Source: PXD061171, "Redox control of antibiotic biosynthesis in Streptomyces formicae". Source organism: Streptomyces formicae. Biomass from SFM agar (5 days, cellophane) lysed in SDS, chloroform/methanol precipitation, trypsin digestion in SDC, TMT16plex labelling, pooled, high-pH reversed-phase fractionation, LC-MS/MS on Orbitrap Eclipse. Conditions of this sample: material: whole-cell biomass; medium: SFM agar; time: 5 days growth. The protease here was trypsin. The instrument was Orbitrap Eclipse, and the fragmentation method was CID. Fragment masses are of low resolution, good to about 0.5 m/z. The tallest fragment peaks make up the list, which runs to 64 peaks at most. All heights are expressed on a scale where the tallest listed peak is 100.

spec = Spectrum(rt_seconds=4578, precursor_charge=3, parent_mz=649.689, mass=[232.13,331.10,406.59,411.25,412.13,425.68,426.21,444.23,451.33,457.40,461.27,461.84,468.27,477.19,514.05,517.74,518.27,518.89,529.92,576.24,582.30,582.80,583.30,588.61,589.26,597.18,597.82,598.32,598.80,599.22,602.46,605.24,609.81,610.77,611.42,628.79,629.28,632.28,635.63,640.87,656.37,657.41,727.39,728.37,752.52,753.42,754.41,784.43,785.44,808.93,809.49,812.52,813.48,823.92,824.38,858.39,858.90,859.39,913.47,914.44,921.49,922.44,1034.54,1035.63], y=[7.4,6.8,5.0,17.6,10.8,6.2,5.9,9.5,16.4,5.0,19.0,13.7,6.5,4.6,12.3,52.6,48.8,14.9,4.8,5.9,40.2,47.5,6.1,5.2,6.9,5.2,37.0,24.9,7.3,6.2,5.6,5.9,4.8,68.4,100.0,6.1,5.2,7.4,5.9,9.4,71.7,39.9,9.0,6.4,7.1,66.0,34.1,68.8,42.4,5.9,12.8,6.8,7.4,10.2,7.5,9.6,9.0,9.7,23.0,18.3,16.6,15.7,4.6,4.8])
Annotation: 232.13 [y2+], 331.10 [y3+], 444.23 [y4+], 656.37 [y6+], 727.39 [y7+], 784.43 [y8+], 913.47 [y9+], 457.40 [y9++], 514.05 [y10++], 597.82 [y12++], 753.42 [b4+], 921.49 [b6+], 461.27 [b6++], 1034.54 [b7+], 517.74 [b7++], 582.80 [b8++], 610.77 [b9++], 752.52 [b12++], 808.93 [b13++], 858.39 [b14++], 657.41 [y6+ isotope], 754.41 [b4+ isotope], 785.44 [y8+ isotope]
Assignment: (+304.21)-DVYAPAIEGAPDIVGR
Confidence: near certain, 99%
Modified residues: a TMTpro tag on the N-terminus
Elemental formula: C81[13C]7H140N20[15N]2O27
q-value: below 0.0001
Source protein: Uncharacterized protein (KY5_0425, A0A291Q1P0)
Residues: 227-242
Neutral mass: 1946.045 Da
Order not shown by the fragments: D1-A4, P5-A6, P11-D12, G15-R16